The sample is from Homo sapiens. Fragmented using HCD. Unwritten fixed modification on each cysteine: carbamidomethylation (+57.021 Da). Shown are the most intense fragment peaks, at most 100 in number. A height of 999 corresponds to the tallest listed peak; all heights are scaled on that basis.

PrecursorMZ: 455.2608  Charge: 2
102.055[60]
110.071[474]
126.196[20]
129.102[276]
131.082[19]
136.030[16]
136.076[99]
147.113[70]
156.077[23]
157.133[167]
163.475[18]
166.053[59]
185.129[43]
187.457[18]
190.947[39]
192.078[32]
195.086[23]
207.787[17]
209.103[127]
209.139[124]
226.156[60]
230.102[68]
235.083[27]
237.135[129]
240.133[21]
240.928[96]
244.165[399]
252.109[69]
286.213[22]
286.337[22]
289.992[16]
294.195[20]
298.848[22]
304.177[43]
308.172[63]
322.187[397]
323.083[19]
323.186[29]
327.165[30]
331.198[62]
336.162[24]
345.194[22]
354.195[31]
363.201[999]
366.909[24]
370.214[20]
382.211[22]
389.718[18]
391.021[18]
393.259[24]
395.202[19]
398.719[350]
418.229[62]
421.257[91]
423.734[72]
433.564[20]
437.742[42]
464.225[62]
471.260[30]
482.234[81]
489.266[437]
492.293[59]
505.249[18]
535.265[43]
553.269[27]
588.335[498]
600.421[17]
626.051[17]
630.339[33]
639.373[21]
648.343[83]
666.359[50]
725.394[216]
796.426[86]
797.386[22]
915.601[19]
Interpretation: LAHVASSPK
ID confidence: confident
Theoretical neutral mass: 908.5080 Da; Protein match: Myosin-14 (MYH14, Q7Z406); Position in protein: 215-223; Protein's organism: Homo sapiens; Measured neutral mass: 908.507 Da; Residues whose order the peaks leave open: none
Peak assignments:
147.113,y1
244.165,y2
331.198,y3
418.229,y4
489.266,y5
588.335,y6
725.394,y7
363.201,y7^2+
796.426,y8
398.719,y8^2+
185.129,b2
322.187,b3
421.257,b4
492.293,b5
666.359,b7
382.211,b8^2+
129.102,y1-18
226.156,y2-18
471.260,y5-18
354.195,y7-18^2+
389.718,y8-18^2+
304.177,b3-18
648.343,b7-18
157.133,a2
294.195,a3
393.259,a4
209.103,int. AH
209.139,int. HV-28
237.135,int. HV
308.172,int. AHV
395.202,int. HVAS
110.071,imm(H)